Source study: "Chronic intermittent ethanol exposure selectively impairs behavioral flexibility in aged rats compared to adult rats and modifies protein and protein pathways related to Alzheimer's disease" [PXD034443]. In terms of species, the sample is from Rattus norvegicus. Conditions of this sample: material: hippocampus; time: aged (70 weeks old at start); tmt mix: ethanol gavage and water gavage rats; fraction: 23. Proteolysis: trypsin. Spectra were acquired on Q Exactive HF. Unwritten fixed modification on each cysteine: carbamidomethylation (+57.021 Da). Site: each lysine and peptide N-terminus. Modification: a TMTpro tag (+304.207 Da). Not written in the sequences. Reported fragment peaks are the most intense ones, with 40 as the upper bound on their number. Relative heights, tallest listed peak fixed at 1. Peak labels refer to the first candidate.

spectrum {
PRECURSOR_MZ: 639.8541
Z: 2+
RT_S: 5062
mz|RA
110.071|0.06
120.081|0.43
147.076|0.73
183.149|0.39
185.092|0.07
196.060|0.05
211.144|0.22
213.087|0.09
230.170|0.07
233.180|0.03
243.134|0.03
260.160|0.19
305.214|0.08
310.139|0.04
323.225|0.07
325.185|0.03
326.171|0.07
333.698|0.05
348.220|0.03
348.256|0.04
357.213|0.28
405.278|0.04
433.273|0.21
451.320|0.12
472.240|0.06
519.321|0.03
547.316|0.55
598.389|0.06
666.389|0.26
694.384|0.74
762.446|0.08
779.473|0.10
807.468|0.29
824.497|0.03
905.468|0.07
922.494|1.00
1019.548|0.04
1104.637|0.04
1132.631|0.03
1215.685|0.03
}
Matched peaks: 120.081 imm. F, 147.076 y1, 183.149 int PL-CO, 185.092 int DP-CO, 211.144 int PL, 213.087 int DP, 243.134 y2-NH3, 260.160 y2, 305.214 tag ion, 326.171 int IDP, 357.213 y3, 405.278 a1, 433.273 b1, 472.240 y4, 519.321 a2, 547.316 b2, 666.389 a3, 694.384 b3, 779.473 a4, 807.468 b4, 905.468 b5-NH3, 922.494 b5, 1019.548 b6, 1104.637 a7, 1132.631 b7
Interpretation: QNFIDPLQ (confidence 99%)
Chemical formula: C52[13C]7H92N12[15N]2O17 | Error: -0.3 ppm | Bond coverage: 7 of 7 | Precursor neutral mass: 1277.694 Da | Peptide ends: one end was not made by the enzyme